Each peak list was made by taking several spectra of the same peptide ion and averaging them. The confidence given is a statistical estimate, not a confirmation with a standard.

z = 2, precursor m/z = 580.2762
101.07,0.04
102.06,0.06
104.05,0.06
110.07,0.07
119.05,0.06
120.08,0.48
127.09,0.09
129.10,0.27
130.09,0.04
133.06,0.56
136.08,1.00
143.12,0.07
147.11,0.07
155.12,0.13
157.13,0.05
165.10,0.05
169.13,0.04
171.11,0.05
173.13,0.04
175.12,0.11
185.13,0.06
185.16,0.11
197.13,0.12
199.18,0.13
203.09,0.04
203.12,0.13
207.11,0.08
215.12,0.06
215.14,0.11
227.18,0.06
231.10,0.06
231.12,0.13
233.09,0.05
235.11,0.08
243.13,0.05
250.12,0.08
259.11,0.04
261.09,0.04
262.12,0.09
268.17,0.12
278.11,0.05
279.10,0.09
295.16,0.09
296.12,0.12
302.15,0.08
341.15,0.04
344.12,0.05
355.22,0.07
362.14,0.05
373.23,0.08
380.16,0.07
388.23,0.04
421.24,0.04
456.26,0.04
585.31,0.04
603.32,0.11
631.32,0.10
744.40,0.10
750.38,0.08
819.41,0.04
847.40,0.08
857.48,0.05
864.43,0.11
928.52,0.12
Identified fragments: 136.08 is immonium Y; 133.06 is y1; 120.08 is immonium F; 296.12 is y2; 603.32 is b5; 864.43 is b7; 279.10 is y2-NH3; 262.12 is internal FN; 373.23 is b3; 847.40 is b7-NH3; 750.38 is b6; 355.22 is b3-H2O; 102.06 is immonium E; 231.10 is internal TE; 104.05 is immonium M; 233.09 is internal MT; 278.11 is y2-H2O; 344.12 is internal MTE-H2O; 362.14 is internal MTE; 585.31 is b5-H2O; 456.26 is b4-H2O
Suggested sequence: KLMTEFNYN [99%]
Theoretical neutral mass: 1158.5379 Da
Bond coverage: 5 of 8
Source protein: Large ribosomal subunit protein uL5 (rplE, P62399)
Location: 15-23
Order taken from the database: K1-M3, T4-E5

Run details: Taxon: Escherichia coli. Ions fragmented via HCD.